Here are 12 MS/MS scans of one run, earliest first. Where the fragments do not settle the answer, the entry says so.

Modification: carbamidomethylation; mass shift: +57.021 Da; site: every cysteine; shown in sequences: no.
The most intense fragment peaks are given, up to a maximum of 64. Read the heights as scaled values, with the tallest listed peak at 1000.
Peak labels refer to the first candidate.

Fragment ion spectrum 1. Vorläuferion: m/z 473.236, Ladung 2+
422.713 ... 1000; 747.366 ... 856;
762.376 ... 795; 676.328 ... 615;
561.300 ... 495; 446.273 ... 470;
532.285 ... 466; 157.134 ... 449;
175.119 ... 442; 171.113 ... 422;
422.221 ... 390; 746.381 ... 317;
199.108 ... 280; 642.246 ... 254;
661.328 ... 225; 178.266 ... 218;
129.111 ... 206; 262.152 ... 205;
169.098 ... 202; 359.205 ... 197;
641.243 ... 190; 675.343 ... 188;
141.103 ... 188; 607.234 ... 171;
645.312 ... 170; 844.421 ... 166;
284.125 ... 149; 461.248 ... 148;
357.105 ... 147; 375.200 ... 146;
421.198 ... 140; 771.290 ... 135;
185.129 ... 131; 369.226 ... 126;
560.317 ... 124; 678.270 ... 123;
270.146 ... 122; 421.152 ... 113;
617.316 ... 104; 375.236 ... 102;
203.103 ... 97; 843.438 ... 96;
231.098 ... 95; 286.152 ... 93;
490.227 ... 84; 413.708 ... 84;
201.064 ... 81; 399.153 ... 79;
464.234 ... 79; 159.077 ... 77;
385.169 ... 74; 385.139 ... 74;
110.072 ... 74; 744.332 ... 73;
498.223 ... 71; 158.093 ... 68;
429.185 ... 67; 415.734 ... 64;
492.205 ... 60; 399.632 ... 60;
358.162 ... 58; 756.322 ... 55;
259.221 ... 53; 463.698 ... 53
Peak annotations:
141.10,internal PA-CO
158.09,y1-NH3
169.10,internal PA
171.11,a2
175.12,y1
199.11,b2
270.15,b3
284.13,internal PAD
375.24,y3
385.17,b4
399.15,internal PADN[+0.9840]
413.71,y8-H2O++
422.71,y8++
446.27,y4
464.23,p-H2O++
561.30,y5
676.33,y6
747.37,y7
844.42,y8
Sequence: TPADN[+0.9840]ATVR
Estimated confidence: 0.99
Measured neutral mass: 944.457 Da

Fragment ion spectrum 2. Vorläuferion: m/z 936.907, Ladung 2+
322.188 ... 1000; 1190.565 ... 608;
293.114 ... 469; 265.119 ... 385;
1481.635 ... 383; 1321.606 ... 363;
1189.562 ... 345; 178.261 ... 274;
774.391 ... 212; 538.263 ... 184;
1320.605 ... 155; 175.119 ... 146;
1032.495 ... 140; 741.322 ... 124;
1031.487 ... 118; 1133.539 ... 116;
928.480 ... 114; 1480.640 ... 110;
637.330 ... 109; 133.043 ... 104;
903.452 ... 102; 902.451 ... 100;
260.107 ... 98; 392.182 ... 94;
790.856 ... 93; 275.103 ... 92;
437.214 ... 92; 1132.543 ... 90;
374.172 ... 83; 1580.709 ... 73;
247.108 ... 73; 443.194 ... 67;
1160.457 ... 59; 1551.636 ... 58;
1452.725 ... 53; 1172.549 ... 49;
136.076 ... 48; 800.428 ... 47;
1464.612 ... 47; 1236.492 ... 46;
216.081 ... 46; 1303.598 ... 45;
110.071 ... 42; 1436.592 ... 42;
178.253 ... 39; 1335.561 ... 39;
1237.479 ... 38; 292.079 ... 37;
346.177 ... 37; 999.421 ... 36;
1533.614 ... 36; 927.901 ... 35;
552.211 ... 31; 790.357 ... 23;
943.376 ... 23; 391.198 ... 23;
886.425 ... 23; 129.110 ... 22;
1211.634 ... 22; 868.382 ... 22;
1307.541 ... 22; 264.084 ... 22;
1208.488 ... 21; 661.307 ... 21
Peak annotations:
110.07,Imm-H
133.04,Imm-C(cam)
136.08,Imm-Y
175.12,y1
260.11,internal VC
264.08,internal CM-CO
265.12,a2
275.10,b2-H2O
292.08,internal CM
293.11,b2
322.19,y2
374.17,b3-H2O
392.18,b3
437.21,y3
538.26,y4
552.21,b4
637.33,y5
774.39,y6
790.36,y13++
790.86,y13++ M+1
902.45,y7
903.45,y7 M+1
927.90,p-NH3++
1031.49,y8
1032.50,y8 M+1
1132.54,y9
1133.54,y9 M+1
1172.55,y10-NH3
1189.56,y10
1190.57,y10 M+1
1320.61,y11
1321.61,y11 M+1
1480.64,y12
1481.64,y12 M+1
1533.61,b13-NH3
Sequence: EYVCMGTEQHVTDFR isolated at M+1
Estimated confidence: 0.75
Next best: EYVCMGTEEHVTDFR, 0.25
The evidence is split between these peptides.
Measured neutral mass: 1871.799 Da (M+1 peak)

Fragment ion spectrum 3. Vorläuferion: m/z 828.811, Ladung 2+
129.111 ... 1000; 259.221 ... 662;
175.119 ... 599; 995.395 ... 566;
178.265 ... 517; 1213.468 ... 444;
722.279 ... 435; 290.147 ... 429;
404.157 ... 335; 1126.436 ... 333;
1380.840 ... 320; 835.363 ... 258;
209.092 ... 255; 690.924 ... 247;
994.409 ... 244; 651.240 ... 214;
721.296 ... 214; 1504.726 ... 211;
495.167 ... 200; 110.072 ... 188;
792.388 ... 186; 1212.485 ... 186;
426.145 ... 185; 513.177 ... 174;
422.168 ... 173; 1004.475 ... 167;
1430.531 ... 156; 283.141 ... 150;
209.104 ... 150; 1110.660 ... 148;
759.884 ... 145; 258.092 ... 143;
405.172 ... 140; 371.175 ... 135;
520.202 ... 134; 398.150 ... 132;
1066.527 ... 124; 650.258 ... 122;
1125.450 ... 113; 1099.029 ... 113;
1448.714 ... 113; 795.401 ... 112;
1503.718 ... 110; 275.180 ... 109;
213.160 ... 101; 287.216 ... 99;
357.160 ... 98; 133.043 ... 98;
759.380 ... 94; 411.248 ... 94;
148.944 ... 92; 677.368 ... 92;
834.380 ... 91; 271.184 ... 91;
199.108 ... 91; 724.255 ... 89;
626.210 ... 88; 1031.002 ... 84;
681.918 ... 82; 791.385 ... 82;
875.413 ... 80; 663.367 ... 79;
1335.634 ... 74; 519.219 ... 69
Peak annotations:
133.04,Imm-C(cam)
175.12,y1
199.11,a2
209.09,b2-H2O
290.15,y2
405.17,y3
426.15,b4-H2O
513.18,b5-H2O
520.20,y4
651.24,y5
722.28,y6
835.36,y7
995.40,y8
1126.44,y9
1213.47,y10
1430.53,y12
Sequence: EPGCSMCLAMN[+0.9840]DDR
Estimated confidence: 0.98
Measured neutral mass: 1655.607 Da

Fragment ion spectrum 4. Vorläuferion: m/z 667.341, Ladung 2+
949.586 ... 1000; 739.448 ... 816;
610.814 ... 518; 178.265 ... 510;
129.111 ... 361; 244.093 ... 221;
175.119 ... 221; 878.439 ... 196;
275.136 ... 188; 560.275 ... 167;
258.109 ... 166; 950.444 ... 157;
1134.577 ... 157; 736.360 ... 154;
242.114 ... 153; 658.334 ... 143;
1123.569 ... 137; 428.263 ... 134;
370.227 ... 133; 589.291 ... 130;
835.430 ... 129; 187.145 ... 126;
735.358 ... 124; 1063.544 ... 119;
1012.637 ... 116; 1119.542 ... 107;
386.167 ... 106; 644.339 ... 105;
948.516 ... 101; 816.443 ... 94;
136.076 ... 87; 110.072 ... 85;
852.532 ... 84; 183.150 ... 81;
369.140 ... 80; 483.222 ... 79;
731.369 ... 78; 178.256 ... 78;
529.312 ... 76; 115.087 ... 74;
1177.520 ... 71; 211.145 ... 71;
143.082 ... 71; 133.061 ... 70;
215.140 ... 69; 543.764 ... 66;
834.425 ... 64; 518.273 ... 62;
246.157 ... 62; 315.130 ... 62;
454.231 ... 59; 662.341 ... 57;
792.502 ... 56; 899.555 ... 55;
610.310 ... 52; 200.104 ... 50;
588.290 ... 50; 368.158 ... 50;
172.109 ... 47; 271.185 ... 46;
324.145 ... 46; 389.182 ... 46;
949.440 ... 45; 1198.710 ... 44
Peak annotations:
110.07,Imm-H
172.11,a2
175.12,y1
200.10,b2
368.16,b4-H2O
369.14,b4-NH3
386.17,b4
588.29,y4
589.29,y4 M+1
735.36,y5
736.36,y5 M+1
834.43,y6
835.43,y6 M+1
Sequence: QAADLVFFHER isolated at M+1
Estimated confidence: 0.90
Measured neutral mass: 1332.667 Da (M+1 peak)

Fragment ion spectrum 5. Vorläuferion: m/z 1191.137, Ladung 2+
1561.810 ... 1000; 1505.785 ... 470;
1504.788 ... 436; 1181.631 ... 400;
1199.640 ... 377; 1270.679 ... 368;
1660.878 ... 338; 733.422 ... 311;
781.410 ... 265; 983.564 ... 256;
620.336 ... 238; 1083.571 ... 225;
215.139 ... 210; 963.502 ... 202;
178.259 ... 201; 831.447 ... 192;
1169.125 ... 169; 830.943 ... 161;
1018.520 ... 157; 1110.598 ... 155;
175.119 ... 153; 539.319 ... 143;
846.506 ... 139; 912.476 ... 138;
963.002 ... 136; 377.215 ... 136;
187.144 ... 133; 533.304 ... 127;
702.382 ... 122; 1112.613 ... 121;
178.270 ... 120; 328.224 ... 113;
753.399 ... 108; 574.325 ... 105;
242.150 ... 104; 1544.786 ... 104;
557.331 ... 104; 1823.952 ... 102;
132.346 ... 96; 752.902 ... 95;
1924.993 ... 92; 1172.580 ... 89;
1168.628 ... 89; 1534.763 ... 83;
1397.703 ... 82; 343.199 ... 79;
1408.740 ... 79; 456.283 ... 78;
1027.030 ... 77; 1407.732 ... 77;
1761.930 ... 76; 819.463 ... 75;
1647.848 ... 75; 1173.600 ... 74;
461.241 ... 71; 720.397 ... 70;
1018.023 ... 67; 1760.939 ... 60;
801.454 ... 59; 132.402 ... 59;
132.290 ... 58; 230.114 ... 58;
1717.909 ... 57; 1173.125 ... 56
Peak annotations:
175.12,y1
187.14,a2
215.14,b2
230.11,internal QT
242.15,internal LQ
328.22,b3
343.20,internal LQT
377.22,y3
456.28,b4
533.30,y5
539.32,b5-H2O
557.33,b5
620.34,y6
702.38,b6-H2O
720.40,b6
733.42,y7
752.90,y14++
753.40,y14++ M+1
781.41,y15++
801.45,b7-H2O
819.46,b7
830.94,y16++
831.45,y16++ M+1
846.51,y8
912.48,y17++
963.00,y18++
963.50,y18++ M+1
983.56,y9
1018.02,y19-H2O++
1018.52,y19-NH3++
1027.03,y19++
1083.57,y20++
1110.60,b10
1112.61,y10
1181.63,b11
1199.64,y11
1270.68,y12
1397.70,b13
1407.73,y13
1408.74,y13 M+1
1504.79,y14
1505.79,y14 M+1
1534.76,b14
1544.79,y15-NH3
1561.81,y15
1647.85,b15
1660.88,y16
1760.94,b16
1761.93,b16 M+1
1823.95,y17
1924.99,y18
Sequence: TLLQTYVGPHASEHILSGVTTR isolated at M+1
Estimated confidence: 0.99
Measured neutral mass: 2380.259 Da (M+1 peak)

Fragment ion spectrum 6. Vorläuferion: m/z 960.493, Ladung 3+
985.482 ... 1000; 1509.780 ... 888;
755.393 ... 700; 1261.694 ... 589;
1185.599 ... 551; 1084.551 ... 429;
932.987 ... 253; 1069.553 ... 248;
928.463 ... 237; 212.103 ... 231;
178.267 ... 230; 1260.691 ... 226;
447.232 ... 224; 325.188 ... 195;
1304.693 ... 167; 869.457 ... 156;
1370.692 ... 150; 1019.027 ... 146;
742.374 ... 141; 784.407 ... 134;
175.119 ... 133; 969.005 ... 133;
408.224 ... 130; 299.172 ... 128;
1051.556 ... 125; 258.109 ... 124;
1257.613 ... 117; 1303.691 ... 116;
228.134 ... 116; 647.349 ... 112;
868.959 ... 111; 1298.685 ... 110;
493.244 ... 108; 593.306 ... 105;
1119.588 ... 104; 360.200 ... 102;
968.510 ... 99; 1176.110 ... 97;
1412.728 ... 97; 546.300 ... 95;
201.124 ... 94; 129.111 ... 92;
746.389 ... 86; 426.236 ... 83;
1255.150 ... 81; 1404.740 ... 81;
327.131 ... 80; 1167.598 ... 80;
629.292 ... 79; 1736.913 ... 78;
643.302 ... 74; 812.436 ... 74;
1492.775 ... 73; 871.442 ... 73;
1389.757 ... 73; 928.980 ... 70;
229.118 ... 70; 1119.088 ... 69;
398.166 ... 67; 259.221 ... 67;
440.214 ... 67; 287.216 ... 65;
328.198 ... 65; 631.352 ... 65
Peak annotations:
175.12,y1
201.12,a2
212.10,internal PN
228.13,internal NL
229.12,b2
258.11,internal N[+0.9840]AA
299.17,internal AGGL
325.19,internal LPN
360.20,y3
426.24,internal PNLT
440.21,b5-H2O
447.23,y4
493.24,y10++
546.30,y5
593.31,y12++
643.30,b7
647.35,y6
742.37,b8
746.39,y15-H2O++
755.39,y15++
784.41,y7
868.96,y18++
869.46,y18++ M+1
871.44,y8
928.46,y9
932.99,y20++
968.51,y21++
969.01,y21++ M+1
985.48,y10
1019.03,y22++
1069.55,y23++
1084.55,y11
1119.09,y24++
1119.59,y24++ M+1
1167.60,b26++
1176.11,y25++
1185.60,y12
1255.15,y27++
1257.61,b15
1298.69,y13
1370.69,b16
1412.73,y14
1509.78,y15
1736.91,y18
Sequence: IN[+0.9840]AASANVTTAGAGGLPNLTVGGSHTVSGQR
Estimated confidence: 0.40
Next best: INAASAN[+0.9840]VTTAGAGGLPNLTVGGSHTVSGQR, 0.10
The doubt is over which residue is modified.
Measured neutral mass: 2878.457 Da

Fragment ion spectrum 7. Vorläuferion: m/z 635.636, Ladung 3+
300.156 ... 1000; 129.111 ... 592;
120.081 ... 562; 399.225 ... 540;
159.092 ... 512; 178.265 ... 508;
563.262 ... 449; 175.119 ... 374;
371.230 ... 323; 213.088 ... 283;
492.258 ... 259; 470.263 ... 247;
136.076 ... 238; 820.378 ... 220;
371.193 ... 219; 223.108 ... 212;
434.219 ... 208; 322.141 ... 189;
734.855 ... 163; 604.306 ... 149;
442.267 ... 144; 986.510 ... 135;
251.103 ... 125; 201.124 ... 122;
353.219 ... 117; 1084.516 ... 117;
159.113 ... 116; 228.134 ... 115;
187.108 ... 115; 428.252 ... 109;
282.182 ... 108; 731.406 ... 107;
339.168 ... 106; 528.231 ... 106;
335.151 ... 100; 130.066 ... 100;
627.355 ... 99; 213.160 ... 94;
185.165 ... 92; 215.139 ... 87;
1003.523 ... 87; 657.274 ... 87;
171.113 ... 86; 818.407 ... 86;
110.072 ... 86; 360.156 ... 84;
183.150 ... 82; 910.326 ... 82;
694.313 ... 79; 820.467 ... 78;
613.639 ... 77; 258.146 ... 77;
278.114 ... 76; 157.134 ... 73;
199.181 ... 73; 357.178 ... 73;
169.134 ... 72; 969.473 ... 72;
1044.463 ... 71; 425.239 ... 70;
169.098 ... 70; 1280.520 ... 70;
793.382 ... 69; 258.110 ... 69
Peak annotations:
159.09,Imm-W
175.12,y1
201.12,b2
282.18,b3-H2O
300.16,internal AEV
335.15,y2
428.25,b4
434.22,y3
528.23,internal PVTDD
563.26,y4
657.27,internal PVTDDE
820.38,y6
1084.52,b10
1280.52,y10
Sequence: LSVQPVTDDEWAEVCR isolated at M+1
Estimated confidence: 0.99
Measured neutral mass: 1903.886 Da (M+1 peak)

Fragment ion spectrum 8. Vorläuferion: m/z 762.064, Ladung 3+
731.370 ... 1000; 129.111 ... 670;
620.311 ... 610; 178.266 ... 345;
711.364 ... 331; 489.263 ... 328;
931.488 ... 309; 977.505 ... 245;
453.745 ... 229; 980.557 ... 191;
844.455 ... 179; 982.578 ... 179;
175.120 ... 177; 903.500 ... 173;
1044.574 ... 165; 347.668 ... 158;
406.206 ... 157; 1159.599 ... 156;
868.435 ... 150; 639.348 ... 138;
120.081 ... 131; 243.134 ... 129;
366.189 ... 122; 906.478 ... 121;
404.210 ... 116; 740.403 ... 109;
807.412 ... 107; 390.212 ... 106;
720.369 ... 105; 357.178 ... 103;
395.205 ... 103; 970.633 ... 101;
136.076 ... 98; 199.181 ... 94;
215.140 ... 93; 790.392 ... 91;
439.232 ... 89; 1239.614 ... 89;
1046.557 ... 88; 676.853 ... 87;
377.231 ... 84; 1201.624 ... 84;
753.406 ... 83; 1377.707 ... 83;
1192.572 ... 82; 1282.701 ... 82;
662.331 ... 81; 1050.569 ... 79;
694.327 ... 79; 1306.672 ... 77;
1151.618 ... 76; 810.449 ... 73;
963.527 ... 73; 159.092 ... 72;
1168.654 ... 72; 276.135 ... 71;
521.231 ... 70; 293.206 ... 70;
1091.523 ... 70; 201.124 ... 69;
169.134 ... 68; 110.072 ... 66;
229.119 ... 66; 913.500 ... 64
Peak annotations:
110.07,Imm-H
120.08,Imm-F
175.12,y1
201.12,internal SI
229.12,internal DL
347.67,b6++
366.19,y7++
395.21,b7-H2O++
404.21,b7++
406.21,y4
453.75,b8++
489.26,b9++
521.23,y5
620.31,b11++
676.85,b12++
694.33,b6
711.36,b13-H2O++
720.37,b13++
731.37,y7
790.39,b7-NH3
807.41,b7
844.46,y8
906.48,b8
931.49,y9
1044.57,y10
1159.60,y11
1239.61,b11
1306.67,y12
1377.71,y13
Sequence: RPSEHSIVAFDLSLPLDGSSR isolated at M+1
Estimated confidence: 0.99
Measured neutral mass: 2283.170 Da (M+1 peak)

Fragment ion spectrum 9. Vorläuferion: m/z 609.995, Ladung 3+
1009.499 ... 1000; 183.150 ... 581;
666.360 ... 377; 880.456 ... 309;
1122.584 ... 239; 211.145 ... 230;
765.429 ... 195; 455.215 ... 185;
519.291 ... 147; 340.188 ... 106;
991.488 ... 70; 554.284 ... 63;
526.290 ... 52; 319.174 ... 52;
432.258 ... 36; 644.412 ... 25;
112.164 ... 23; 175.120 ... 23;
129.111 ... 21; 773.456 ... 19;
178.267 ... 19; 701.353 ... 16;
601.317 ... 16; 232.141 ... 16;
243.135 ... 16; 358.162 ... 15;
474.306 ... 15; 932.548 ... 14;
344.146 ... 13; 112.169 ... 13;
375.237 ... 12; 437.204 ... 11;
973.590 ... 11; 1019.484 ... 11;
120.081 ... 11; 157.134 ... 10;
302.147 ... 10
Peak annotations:
157.13,a2
175.12,y1
375.24,y3
474.31,y4
644.41,y6
773.46,y7
Sequence: ALESAWEGPIEGLVVTR isolated at M+1
Estimated confidence: 0.80
Measured neutral mass: 1826.963 Da (M+1 peak)

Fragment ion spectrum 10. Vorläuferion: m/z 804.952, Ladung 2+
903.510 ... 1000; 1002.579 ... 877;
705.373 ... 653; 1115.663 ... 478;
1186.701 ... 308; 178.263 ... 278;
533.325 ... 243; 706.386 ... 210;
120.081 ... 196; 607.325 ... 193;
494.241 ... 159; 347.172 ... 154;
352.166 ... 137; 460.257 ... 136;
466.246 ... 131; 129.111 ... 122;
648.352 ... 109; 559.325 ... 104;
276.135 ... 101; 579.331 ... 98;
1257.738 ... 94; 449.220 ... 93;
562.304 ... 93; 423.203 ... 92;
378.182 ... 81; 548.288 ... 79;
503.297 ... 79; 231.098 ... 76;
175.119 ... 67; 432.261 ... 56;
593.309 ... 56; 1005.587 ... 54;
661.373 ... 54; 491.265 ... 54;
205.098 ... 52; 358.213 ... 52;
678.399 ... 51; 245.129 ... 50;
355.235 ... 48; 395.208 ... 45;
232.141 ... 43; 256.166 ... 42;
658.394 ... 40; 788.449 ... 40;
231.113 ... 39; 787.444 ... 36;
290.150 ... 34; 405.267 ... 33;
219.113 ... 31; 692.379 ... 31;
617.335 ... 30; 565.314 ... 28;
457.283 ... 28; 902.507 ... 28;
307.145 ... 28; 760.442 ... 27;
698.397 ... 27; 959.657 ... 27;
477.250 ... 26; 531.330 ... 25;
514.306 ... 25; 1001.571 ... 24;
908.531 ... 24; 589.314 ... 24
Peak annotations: no ion series assigned
Sequence: not identified
Measured neutral mass: 1607.889 Da

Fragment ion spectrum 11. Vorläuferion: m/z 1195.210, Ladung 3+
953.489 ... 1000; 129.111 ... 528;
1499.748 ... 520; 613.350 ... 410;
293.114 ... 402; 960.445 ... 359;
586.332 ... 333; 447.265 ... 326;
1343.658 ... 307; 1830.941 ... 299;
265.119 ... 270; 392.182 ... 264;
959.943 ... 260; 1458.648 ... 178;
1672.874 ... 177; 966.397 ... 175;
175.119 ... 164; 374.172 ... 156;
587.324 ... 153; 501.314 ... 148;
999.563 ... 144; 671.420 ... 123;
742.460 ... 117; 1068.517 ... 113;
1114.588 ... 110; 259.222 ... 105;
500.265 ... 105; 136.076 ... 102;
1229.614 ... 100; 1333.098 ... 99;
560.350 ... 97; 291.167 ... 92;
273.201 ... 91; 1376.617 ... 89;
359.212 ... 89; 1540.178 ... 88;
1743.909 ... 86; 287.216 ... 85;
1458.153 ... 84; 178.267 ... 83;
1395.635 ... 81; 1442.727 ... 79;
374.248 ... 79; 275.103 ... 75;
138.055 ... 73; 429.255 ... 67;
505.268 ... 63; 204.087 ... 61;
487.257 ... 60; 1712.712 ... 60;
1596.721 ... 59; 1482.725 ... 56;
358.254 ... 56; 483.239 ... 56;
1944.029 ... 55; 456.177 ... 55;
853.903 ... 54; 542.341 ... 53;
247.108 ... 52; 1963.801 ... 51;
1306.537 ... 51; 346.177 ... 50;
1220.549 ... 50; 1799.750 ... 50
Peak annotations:
136.08,Imm-Y
175.12,y1
265.12,a2
275.10,b2-H2O
293.11,b2
374.17,b3-H2O
392.18,b3
483.24,y4-NH3
487.26,b4-H2O
500.27,y4
505.27,b4
613.35,y5
853.90,y15++
953.49,y9
959.94,y17++
960.45,y17++ M+1
1068.52,y10
1333.10,y23++
1376.62,y24++
1458.15,y25++
1458.65,y25++ M+1
Sequence: EYVLYYSPELYEDPDRGYFDDPGADLPPMR isolated at M+1
Estimated confidence: 0.90
Measured neutral mass: 3582.608 Da (M+1 peak)

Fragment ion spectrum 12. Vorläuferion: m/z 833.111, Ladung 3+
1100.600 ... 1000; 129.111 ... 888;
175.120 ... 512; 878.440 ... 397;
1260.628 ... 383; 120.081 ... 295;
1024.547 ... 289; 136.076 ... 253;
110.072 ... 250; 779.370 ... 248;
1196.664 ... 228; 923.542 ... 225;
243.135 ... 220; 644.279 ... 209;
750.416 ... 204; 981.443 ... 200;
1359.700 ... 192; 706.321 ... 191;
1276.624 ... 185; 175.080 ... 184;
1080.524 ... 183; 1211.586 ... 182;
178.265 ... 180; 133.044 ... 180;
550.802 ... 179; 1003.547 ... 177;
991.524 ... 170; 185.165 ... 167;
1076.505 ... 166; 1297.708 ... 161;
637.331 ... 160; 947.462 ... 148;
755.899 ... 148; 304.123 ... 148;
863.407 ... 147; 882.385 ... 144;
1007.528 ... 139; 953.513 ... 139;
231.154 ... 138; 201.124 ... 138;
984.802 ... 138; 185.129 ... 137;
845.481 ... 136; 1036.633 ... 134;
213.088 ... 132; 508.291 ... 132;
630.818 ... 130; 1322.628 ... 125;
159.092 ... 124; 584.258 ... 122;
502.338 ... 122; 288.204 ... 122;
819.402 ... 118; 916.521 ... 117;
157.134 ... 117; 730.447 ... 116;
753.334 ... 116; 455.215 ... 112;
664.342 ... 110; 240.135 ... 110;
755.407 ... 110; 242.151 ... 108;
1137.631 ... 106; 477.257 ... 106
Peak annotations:
133.04,Imm-C(cam)
157.13,a2
175.12,y1
185.13,b2
288.20,y2
502.34,y4
550.80,y10++
630.82,y11++
730.45,y6
750.42,b8-H2O
845.48,y7
916.52,y8
953.51,b10
1003.55,y9
1007.53,b11-NH3
1024.55,b11
1100.60,y10
1137.63,b12
1260.63,y11
1359.70,y12
Sequence: AILELGGNNAAIVCPSADLDLTLR isolated at M+1
Estimated confidence: 0.99
Measured neutral mass: 2496.311 Da (M+1 peak)

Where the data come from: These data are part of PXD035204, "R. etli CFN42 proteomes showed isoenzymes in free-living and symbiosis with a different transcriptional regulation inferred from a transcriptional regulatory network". The sample was sourced from Rhizobium etli CFN 42. Comparative proteomics of Rhizobium etli CFN42 grown free-living for 6 h in ammonium-succinate minimal medium versus bacteroids isolated from Phaseolus vulgaris nodules at 18 days post-inoculation. Protein profiles were used to identify condition-specific isoenzymes and to infer transcriptional regulatory networks for each state. The sample: strain: CFN42; material: free-living cells; setting: free-living culture; time: 6 h growth; medium: minimal medium with ammonium chloride and succinate. Digested with trypsin. Spectra were recorded on LTQ using HCD fragmentation.